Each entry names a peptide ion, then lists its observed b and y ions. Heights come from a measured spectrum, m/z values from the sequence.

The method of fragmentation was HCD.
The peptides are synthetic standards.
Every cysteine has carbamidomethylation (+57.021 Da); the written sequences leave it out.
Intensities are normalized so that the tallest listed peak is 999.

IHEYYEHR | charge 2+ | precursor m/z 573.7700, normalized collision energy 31
517.228 (999) = y7++
896.390 (926) = y6+
251.150 (496) = b2+
767.347 (412) = y5+
175.119 (247) = y1+
312.178 (216) = y2+
380.193 (192) = b3+
604.284 (105) = y4+
1033.449 (28) = y7+

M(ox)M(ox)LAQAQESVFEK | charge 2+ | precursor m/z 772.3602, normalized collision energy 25
295.078 (999) = b2+
1136.558 (984) = y10+
937.463 (745) = y8+
1065.521 (719) = y9+
408.162 (639) = b3+
1249.642 (598) = y11+
479.199 (541) = b4+
423.224 (520) = y3+
866.425 (360) = y7+
607.258 (283) = b5+
609.324 (261) = y5+
738.367 (259) = y6+
276.155 (179) = y2+
678.295 (162) = b6+
147.113 (137) = y1+
522.292 (106) = y4+
935.396 (82) = b8+
1121.497 (72) = b10+
806.354 (72) = b7+
698.842 (38) = y12++
533.264 (37) = y9++
1268.565 (36) = b11+
1022.428 (35) = b9+
1397.608 (34) = b12+
1396.678 (33) = y12+
625.325 (25) = y11++
568.783 (13) = y10++

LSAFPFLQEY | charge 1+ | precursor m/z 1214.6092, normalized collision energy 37
182.081 (999) = y1+
272.160 (524) = b3+
201.123 (369) = b2+
516.282 (249) = b5+
439.182 (186) = y3+
419.229 (153) = b4+
796.388 (120) = y6+
311.124 (115) = y2+
663.350 (84) = b6+
552.266 (58) = y4+

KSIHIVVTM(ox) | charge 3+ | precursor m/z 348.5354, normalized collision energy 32
466.277 (999) = b4+
166.053 (567) = y1+
579.361 (490) = b5+
339.719 (280) = b6++
678.430 (231) = b6+
290.184 (229) = b5++
233.642 (132) = b4++
267.101 (103) = y2+
329.218 (45) = b3+
777.498 (31) = b7+
389.253 (28) = b7++
216.134 (21) = b2+

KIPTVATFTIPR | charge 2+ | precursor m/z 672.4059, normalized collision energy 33
1102.625 (999) = y10+
805.457 (418) = y7+
551.816 (388) = y10++
904.525 (287) = y8+
734.420 (279) = y6+
1005.573 (203) = y9+
633.372 (136) = y5+
242.186 (110) = b2+
272.172 (89) = y2+
486.303 (77) = y4+
1215.710 (74) = y11+
175.119 (72) = y1+
608.358 (60) = y11++
385.256 (33) = y3+
539.355 (4) = b5+

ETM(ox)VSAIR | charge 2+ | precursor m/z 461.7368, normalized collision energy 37
446.272 (999) = y4+
545.341 (670) = y5+
175.119 (451) = y1+
359.240 (276) = y3+
288.203 (136) = y2+
692.376 (70) = y6+
231.098 (29) = b2+
378.133 (25) = b3+

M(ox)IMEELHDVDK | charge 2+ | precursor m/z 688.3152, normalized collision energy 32
1115.504 (999) = y9+
984.463 (486) = y8+
261.127 (389) = b2+
613.294 (387) = y5+
147.113 (371) = y1+
262.140 (294) = y2+
392.167 (225) = b3+
726.378 (223) = y6+
855.421 (218) = y7+
476.235 (195) = y4+
558.255 (153) = y9++
361.208 (104) = y3+
614.798 (81) = y10++

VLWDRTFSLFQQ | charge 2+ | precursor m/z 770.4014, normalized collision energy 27
1118.599 (999) = b9+
1265.668 (897) = b10+
1393.726 (412) = b11+
147.076 (403) = y1+
275.135 (384) = y2+
422.203 (305) = y3+
1005.515 (272) = b8+
918.483 (271) = b7+
1327.643 (175) = y10+
213.160 (145) = b2+
697.367 (97) = b11++
559.803 (81) = b9++
633.338 (80) = b10++
1141.564 (75) = y9+
771.415 (74) = b6+
670.367 (68) = b5+
622.320 (65) = y5+
535.287 (52) = y4+
664.325 (51) = y10++
503.261 (42) = b8++
1026.537 (24) = y8+
769.388 (16) = y6+
399.239 (15) = b3+
514.266 (11) = b4+
870.436 (7) = y7+
720.867 (7) = y11++
1440.727 (6) = y11+

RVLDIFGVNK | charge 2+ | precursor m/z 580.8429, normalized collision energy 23
900.530 (999) = b8+
484.288 (611) = b4+
261.156 (596) = y2+
677.398 (445) = y6+
1014.573 (425) = b9+
801.462 (340) = b7+
744.440 (299) = b6+
147.113 (234) = y1+
597.372 (215) = b5+
417.246 (119) = y4+
401.235 (116) = b7++
564.314 (102) = y5+
1004.578 (79) = y9+
360.224 (54) = y3+